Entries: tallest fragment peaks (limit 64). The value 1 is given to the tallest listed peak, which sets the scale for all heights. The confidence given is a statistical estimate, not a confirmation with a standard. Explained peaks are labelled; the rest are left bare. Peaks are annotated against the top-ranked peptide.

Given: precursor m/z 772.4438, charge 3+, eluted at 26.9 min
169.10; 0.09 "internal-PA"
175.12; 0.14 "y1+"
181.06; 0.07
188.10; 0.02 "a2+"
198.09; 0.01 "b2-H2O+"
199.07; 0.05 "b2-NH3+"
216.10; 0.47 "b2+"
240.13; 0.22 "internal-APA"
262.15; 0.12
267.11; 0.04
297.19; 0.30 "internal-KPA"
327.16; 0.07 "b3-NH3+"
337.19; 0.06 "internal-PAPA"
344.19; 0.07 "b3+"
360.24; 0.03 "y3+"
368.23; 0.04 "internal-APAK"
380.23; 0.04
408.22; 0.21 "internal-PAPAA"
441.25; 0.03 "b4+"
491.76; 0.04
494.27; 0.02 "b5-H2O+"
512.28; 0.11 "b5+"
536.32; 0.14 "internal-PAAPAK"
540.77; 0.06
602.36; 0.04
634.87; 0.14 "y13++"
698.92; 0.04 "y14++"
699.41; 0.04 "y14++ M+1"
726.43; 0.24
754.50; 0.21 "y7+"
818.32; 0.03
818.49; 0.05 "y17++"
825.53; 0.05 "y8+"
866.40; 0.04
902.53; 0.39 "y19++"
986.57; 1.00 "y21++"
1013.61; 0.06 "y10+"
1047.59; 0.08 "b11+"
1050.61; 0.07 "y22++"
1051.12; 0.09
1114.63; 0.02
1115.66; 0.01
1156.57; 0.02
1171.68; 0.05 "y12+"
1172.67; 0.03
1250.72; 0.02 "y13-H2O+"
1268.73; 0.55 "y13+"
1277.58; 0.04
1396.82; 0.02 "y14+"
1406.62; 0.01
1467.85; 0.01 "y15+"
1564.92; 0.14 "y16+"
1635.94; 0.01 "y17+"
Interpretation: SQKPAPAAPAKPGTSTAPVVVGKR (near certain, 99%)
Precursor mass error: -1.1 ppm
Explained intensity: 84%
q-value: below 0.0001
Neutral mass: 2314.310 Da

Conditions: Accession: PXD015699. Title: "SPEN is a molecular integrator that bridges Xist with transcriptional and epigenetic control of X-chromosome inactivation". Organism(s): Mus musculus. Conditions of this sample: material: nuclear extract; extract: GFP-trap immunoprecipitate. For digestion, trypsin was used. Fragment spectra were generated by HCD and measured on Q Exactive HF-X.